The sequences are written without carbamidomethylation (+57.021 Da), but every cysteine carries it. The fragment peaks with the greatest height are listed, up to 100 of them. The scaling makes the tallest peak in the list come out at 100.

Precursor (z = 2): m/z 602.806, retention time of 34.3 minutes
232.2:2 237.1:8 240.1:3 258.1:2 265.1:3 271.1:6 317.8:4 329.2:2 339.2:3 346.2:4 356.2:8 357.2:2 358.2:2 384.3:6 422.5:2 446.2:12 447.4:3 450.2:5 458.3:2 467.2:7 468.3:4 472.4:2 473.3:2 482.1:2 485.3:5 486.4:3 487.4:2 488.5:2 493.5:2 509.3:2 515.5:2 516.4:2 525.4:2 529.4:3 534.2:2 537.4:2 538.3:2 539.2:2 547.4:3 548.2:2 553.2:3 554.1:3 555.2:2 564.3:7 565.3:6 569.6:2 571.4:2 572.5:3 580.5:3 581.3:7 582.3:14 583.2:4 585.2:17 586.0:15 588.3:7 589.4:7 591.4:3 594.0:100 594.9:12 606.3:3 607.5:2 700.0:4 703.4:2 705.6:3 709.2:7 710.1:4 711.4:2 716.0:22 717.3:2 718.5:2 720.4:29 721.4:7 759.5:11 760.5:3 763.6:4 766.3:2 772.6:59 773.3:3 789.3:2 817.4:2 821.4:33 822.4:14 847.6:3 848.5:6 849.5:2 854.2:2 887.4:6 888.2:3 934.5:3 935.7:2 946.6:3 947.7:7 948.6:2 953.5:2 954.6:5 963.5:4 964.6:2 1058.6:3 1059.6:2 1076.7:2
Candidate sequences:
1) VGNLTNPYNGR [99%]
Mods: none
Calculated mass: 1203.5996 Da
Bond coverage: 7 of 10
Source protein: Putative long chain fatty acid-CoA ligase VraA (NWMN_0123, A0A0H3K687)
Protein positions: 2227-2237
Observed mass: 1203.597 Da
Order not fixed by the main ion series: V1-N3, G10-R11
Fragment matches:
232.2 → y(2)
271.1 → b(3)
346.2 → y(3)
356.2 → a(4)
384.3 → b(4)
485.3 → b(5)
509.3 → y(4)
581.3 → b(6)-H2O
582.3 → b(6)-NH3
583.2 → b(6)-NH3+i
594.0 → precursor-H2O²⁺
606.3 → y(5)
720.4 → y(6)
721.4 → y(6)+i
821.4 → y(7)
822.4 → y(7)+i
934.5 → y(8)
935.7 → y(8)+i

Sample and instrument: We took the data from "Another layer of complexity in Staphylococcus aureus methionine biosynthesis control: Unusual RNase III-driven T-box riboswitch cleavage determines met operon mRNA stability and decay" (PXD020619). The analysed material came from Staphylococcus aureus subsp. aureus str. Newman. Conditions of this sample: strain: Newman; material: cells; medium: chemically defined medium without methionine; treatment: methionine addition after methionine deprivation; dose: 10 mM methionine; time: 240 min after methionine addition; method: Orbitrap Elite, label-free. Proteins were cut into peptides with trypsin. The fragments were produced by CID. MS2 resolution: low (0.5 m/z tolerance).